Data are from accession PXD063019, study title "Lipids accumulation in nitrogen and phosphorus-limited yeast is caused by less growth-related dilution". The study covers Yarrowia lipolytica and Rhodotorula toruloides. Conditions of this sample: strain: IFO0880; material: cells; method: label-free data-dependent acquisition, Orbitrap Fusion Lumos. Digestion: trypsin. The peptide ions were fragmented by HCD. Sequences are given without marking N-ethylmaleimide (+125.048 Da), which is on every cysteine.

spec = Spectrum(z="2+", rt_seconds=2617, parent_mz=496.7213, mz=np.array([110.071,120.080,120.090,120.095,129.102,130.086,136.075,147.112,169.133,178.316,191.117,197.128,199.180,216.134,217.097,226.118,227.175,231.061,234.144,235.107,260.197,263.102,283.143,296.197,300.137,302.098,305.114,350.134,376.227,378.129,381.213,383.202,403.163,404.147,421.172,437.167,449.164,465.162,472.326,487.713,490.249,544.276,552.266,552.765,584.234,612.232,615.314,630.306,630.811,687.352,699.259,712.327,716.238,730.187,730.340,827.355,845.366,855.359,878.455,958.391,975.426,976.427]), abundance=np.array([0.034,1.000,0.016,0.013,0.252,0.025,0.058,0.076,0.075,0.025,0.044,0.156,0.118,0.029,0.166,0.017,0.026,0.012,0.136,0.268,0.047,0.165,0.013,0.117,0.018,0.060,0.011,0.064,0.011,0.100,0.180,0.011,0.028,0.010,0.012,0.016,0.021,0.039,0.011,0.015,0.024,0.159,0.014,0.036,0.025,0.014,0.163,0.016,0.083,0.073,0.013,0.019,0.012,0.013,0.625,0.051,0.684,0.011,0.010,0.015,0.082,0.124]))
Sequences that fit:
1. FN(deam)DAYFSK | 0.99
Formula: C47H61N9O15; Precursor mass error: -0.7 ppm; Intensity explained: 74%
Peak assignments: y1 +K (147.112) | y2 +S (234.144) | y3 +F (381.213) | y4 +Y (544.276) | y5 +A (615.314) | y6 +D (730.340) | y7 +N(deam) (845.366) | b2 +FN(deam) (263.102) | b3 +D (378.129) | b4 +A (449.164) | b5 +Y (612.232) | y1-H2O (129.102) | y1-NH3 (130.086) | y2-H2O (216.134) | y6-H2O (712.327) | y7-H2O (827.355) | a2 (235.107) | a3 (350.134) | a4 (421.172) | a5 (584.234) | parent-H2O++ (487.713) | internal N(deam)D (231.061) | internal N(deam)DA (302.098) | internal N(deam)DAY (465.162) | Imm-F (120.080) | Imm-Y (136.075)